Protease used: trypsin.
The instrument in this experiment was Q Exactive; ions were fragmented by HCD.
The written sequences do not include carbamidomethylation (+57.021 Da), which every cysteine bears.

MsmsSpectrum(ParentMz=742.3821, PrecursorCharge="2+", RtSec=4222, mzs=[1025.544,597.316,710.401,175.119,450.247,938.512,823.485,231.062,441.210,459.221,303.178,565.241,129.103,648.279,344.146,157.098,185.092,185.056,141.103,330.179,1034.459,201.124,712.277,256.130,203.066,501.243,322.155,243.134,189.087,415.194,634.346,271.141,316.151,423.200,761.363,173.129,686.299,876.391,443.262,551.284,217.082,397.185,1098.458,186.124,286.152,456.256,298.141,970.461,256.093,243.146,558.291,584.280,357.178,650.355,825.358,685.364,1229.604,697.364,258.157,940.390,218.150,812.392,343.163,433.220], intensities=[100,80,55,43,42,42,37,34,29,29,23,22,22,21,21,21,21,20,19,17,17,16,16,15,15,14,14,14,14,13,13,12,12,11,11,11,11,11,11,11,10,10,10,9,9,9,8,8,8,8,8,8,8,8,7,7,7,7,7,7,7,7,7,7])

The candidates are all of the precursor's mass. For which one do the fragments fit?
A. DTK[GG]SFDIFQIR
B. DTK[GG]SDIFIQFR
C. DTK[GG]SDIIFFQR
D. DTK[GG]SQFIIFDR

It's C: DTK[GG]SDIIFFQR.

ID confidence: firm, 99%
Marked peaks: 175.119 is y1, 185.056 is int SD-H2O, 189.087 is a2, 203.066 is int SD, 217.082 is b2, 286.152 is y2-NH3, 298.141 is int SDI-H2O, 303.178 is y2, 316.151 is int SDI, 330.179 is int K[GG]S, 433.220 is y3-NH3, 441.210 is b3-H2O, 450.247 is y3, 459.221 is b3, 558.291 is int K[GG]SDI, 597.316 is y4, 634.346 is y9^2+, 710.401 is y5, 823.485 is y6, 938.512 is y7, 1025.544 is y8
Likely also present: SPASDTYIVFGEAK, charge 2, m/z 742.87; its peaks: 185.092 is b2, 218.150 is y2, 256.130 is b3, 343.163 is b4, 551.284 is y5, 650.355 is y6, 1229.604 is y11